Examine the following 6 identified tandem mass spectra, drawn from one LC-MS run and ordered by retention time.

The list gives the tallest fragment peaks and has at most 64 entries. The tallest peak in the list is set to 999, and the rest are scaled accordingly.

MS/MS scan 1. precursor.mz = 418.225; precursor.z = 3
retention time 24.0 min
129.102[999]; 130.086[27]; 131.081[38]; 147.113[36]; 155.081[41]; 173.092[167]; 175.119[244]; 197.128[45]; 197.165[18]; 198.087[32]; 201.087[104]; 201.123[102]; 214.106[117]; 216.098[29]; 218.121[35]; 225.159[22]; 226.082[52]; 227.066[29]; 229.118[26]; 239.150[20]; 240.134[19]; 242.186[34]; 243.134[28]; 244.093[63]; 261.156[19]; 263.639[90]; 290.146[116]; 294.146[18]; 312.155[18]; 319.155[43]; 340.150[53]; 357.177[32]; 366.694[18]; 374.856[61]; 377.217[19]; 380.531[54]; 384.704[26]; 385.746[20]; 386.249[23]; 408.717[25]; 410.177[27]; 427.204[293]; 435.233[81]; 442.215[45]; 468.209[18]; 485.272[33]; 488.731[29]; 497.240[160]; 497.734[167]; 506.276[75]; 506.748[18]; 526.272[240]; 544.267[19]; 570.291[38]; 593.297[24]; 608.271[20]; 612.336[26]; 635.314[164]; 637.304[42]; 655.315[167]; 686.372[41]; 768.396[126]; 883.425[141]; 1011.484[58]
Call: LKQDLEVHDR
Posterior probability: 0.99
Could also be: none found
Matched intensity: 51%; Neutral mass: 1251.653 Da
Ion assignments:
m/z 175.119: y_1
m/z 290.146: y_2
m/z 427.204: y_3
m/z 214.106: y_3^2
m/z 526.272: y_4
m/z 263.639: y_4^2
m/z 655.315: y_5
m/z 768.396: y_6
m/z 384.704: y_6^2
m/z 883.425: y_7
m/z 442.215: y_7^2
m/z 1011.484: y_8
m/z 570.291: y_9^2
m/z 380.531: y_9^3
m/z 242.186: b_2
m/z 485.272: b_4
m/z 410.177: y_3-NH3
m/z 637.304: y_5-H2O
m/z 319.155: y_5-H2O^2
m/z 497.240: y_8-H2O^2
m/z 497.734: y_8-NH3^2
m/z 225.159: b_2-NH3
m/z 201.123: DL-CO internal
m/z 216.098: QD-CO internal
m/z 229.118: DL internal
m/z 243.134: LE internal
m/z 244.093: QD internal
m/z 357.177: QDL internal

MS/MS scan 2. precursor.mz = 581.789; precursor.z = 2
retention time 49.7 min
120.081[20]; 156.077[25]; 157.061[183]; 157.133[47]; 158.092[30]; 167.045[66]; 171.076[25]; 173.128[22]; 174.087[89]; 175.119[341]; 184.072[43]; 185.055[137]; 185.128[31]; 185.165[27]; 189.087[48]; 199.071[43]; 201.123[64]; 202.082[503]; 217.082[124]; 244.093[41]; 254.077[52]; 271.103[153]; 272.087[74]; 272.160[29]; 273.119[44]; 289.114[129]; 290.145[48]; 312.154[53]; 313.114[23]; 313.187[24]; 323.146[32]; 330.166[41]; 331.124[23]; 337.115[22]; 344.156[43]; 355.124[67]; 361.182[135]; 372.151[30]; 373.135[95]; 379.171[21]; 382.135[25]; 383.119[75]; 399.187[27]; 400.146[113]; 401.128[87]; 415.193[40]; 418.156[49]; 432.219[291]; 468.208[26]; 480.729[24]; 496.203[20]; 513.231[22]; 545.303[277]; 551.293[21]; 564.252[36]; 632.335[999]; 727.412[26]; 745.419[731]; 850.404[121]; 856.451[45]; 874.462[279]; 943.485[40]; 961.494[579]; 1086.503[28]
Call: SNSELSLAADR
Posterior probability: 0.99
Could also be: none found
Matched intensity: 84%; Neutral mass: 1161.563 Da
Ion assignments:
m/z 175.119: y_1
m/z 290.145: y_2
m/z 361.182: y_3
m/z 432.219: y_4
m/z 545.303: y_5
m/z 632.335: y_6
m/z 745.419: y_7
m/z 874.462: y_8
m/z 961.494: y_9
m/z 202.082: b_2
m/z 289.114: b_3
m/z 418.156: b_4
m/z 158.092: y_1-NH3
m/z 273.119: y_2-NH3
m/z 344.156: y_3-NH3
m/z 415.193: y_4-NH3
m/z 727.412: y_7-H2O
m/z 856.451: y_8-H2O
m/z 943.485: y_9-H2O
m/z 184.072: b_2-H2O
m/z 185.055: b_2-NH3
m/z 271.103: b_3-H2O
m/z 272.087: b_3-NH3
m/z 400.146: b_4-H2O
m/z 401.128: b_4-NH3
m/z 513.231: b_5-H2O
m/z 174.087: a_2
m/z 157.133: LA-CO internal
m/z 173.128: LS-CO internal
m/z 185.128: LA internal
m/z 189.087: SE-CO internal
m/z 199.071: SE-H2O internal
m/z 201.123: LS internal
m/z 217.082: SE internal
m/z 272.160: SLA internal
m/z 312.154: SEL-H2O internal
m/z 313.114: NSE-H2O internal
m/z 330.166: SEL internal
m/z 331.124: NSE internal

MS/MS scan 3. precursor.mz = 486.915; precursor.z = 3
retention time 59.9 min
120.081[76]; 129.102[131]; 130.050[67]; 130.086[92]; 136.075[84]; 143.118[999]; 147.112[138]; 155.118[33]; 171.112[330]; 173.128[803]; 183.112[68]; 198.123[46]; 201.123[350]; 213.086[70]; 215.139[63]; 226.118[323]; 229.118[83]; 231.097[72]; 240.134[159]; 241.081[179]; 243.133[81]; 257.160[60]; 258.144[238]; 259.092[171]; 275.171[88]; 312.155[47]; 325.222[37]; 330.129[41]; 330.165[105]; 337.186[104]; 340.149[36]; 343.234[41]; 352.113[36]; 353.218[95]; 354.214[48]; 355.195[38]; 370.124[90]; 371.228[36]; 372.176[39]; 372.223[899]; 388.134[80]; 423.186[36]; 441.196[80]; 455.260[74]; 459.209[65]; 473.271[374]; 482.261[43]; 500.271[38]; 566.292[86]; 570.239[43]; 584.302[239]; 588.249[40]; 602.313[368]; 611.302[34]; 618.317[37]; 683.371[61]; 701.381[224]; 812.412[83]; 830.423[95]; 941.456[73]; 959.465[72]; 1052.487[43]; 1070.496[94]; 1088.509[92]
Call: AVSIEEEVETPQK
Posterior probability: 0.99
Could also be: none found
Matched intensity: 90%; Neutral mass: 1457.723 Da
Ion assignments:
m/z 147.112: y_1
m/z 275.171: y_2
m/z 372.223: y_3
m/z 473.271: y_4
m/z 602.313: y_5
m/z 701.381: y_6
m/z 830.423: y_7
m/z 959.465: y_8
m/z 1088.509: y_9
m/z 171.112: b_2
m/z 258.144: b_3
m/z 371.228: b_4
m/z 500.271: b_5
m/z 129.102: y_1-H2O
m/z 130.086: y_1-NH3
m/z 257.160: y_2-H2O
m/z 354.214: y_3-H2O
m/z 355.195: y_3-NH3
m/z 455.260: y_4-H2O
m/z 584.302: y_5-H2O
m/z 683.371: y_6-H2O
m/z 812.412: y_7-H2O
m/z 941.456: y_8-H2O
m/z 1070.496: y_9-H2O
m/z 240.134: b_3-H2O
m/z 353.218: b_4-H2O
m/z 482.261: b_5-H2O
m/z 611.302: b_6-H2O
m/z 143.118: a_2
m/z 343.234: a_4
m/z 173.128: SI-CO internal
m/z 183.112: SI-H2O internal
m/z 198.123: PQ-CO internal
m/z 201.123: SI internal
m/z 213.086: ET-H2O internal
m/z 215.139: IE-CO internal
m/z 226.118: PQ internal
m/z 229.118: EV internal
m/z 231.097: ET internal
m/z 241.081: EE-H2O internal
m/z 243.133: IE internal
m/z 259.092: EE internal
m/z 312.155: SIE-H2O internal
m/z 330.165: SIE internal
m/z 370.124: EEE-H2O internal
m/z 372.176: IEE internal
m/z 388.134: EEE internal
m/z 459.209: SIEE internal

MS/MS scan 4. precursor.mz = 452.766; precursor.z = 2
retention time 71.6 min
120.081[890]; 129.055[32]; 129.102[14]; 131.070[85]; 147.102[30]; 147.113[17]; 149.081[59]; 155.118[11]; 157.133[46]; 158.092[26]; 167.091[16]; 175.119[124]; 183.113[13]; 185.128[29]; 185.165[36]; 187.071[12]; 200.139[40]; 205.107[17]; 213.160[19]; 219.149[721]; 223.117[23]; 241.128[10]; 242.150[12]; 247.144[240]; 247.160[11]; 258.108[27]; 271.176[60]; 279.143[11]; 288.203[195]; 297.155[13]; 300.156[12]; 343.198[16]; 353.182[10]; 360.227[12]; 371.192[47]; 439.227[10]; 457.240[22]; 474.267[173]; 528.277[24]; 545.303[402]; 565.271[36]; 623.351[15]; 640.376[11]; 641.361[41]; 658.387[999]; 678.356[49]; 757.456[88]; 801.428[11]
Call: FVLAGELR
Posterior probability: 0.99
Could also be: none found
Matched intensity: 89%; Neutral mass: 903.517 Da
Ion assignments:
m/z 175.119: y_1
m/z 288.203: y_2
m/z 474.267: y_4
m/z 545.303: y_5
m/z 658.387: y_6
m/z 757.456: y_7
m/z 247.144: b_2
m/z 360.227: b_3
m/z 158.092: y_1-NH3
m/z 271.176: y_2-NH3
m/z 457.240: y_4-NH3
m/z 528.277: y_5-NH3
m/z 640.376: y_6-H2O
m/z 641.361: y_6-NH3
m/z 219.149: a_2
m/z 157.133: LA-CO internal
m/z 185.128: LA internal
m/z 185.165: VL-CO internal
m/z 187.071: GE internal
m/z 213.160: VL internal
m/z 242.150: LAG internal
m/z 258.108: AGE internal
m/z 300.156: GEL internal
m/z 371.192: LAGE internal
m/z 120.081: F immonium

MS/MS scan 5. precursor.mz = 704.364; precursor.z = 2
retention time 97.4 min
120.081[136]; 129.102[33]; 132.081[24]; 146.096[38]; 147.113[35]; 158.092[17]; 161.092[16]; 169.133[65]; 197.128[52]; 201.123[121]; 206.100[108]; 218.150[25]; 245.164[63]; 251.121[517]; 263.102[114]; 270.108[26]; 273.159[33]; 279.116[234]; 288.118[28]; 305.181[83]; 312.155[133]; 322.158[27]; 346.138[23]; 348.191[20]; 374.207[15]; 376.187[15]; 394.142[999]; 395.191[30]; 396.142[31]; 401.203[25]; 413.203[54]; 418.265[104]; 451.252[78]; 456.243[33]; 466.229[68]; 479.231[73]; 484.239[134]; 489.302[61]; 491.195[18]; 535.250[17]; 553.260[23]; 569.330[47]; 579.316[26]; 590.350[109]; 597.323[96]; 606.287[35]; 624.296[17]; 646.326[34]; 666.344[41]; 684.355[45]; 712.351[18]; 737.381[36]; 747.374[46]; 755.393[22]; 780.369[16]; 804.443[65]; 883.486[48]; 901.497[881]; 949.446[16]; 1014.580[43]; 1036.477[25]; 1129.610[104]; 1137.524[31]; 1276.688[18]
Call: MFDIPVDTALSAK
Posterior probability: 0.99
Could also be: none found
Matched intensity: 79%; Neutral mass: 1406.713 Da
Ion assignments:
m/z 147.113: y_1
m/z 218.150: y_2
m/z 305.181: y_3
m/z 418.265: y_4
m/z 489.302: y_5
m/z 590.350: y_6
m/z 804.443: y_8
m/z 901.497: y_9
m/z 451.252: y_9^2
m/z 1014.580: y_10
m/z 1129.610: y_11
m/z 279.116: b_2
m/z 394.142: b_3
m/z 129.102: y_1-H2O
m/z 201.123: y_2-NH3
m/z 883.486: y_9-H2O
m/z 251.121: a_2
m/z 169.133: PV-CO internal
m/z 197.128: PV internal
m/z 263.102: FD internal
m/z 270.108: DTA-H2O internal
m/z 288.118: DTA internal
m/z 312.155: PVD internal
m/z 376.187: FDI internal
m/z 401.203: DTAL internal
m/z 413.203: PVDT internal
m/z 484.239: PVDTA internal
m/z 597.323: PVDTAL internal
m/z 120.081: F immonium

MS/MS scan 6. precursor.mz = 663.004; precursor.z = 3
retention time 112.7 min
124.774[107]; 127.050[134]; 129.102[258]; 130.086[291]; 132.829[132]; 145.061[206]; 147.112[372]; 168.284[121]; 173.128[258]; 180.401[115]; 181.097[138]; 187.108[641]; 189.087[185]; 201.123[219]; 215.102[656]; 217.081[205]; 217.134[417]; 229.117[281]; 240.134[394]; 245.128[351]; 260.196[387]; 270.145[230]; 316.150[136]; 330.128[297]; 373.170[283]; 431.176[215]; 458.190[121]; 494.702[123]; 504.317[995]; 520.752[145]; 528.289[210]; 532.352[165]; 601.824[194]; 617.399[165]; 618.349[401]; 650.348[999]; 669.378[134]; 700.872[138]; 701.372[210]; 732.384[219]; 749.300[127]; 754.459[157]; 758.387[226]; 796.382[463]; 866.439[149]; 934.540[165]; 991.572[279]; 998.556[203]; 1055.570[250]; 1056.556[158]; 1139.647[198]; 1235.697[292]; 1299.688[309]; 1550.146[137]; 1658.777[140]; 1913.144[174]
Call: GSIDVDTPFGPM[Oxidation]HLPFLK
Posterior probability: 0.99
Could also be: none found
Matched intensity: 76%; Neutral mass: 1985.990 Da
Ion assignments:
m/z 147.112: y_1
m/z 260.196: y_2
m/z 504.317: y_4
m/z 617.399: y_5
m/z 754.459: y_6
m/z 998.556: y_8
m/z 1055.570: y_9
m/z 528.289: y_9^2
m/z 601.824: y_10^2
m/z 1299.688: y_11
m/z 650.348: y_11^2
m/z 700.872: y_12^2
m/z 758.387: y_13^2
m/z 145.061: b_2
m/z 373.170: b_4
m/z 129.102: y_1-H2O
m/z 130.086: y_1-NH3
m/z 991.572: y_9-CH4SO
m/z 1235.697: y_11-CH4SO
m/z 618.349: y_11-CH4SO^2
m/z 127.050: b_2-H2O
m/z 240.134: b_3-H2O
m/z 173.128: SI-CO internal
m/z 187.108: DV-CO internal
m/z 189.087: DT-CO internal
m/z 201.123: SI internal
m/z 215.102: DV internal
m/z 217.081: DT internal
m/z 217.134: PF-CO internal
m/z 229.117: ID internal
m/z 245.128: PF internal
m/z 316.150: SID internal
m/z 330.128: DVD internal
m/z 431.176: DVDT internal
m/z 701.372: y_12^2 iso1

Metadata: The sample analysed here came from Marchantia polymorpha. Protease: trypsin. MS instrument: Orbitrap Exploris 480 | fragmentation: HCD.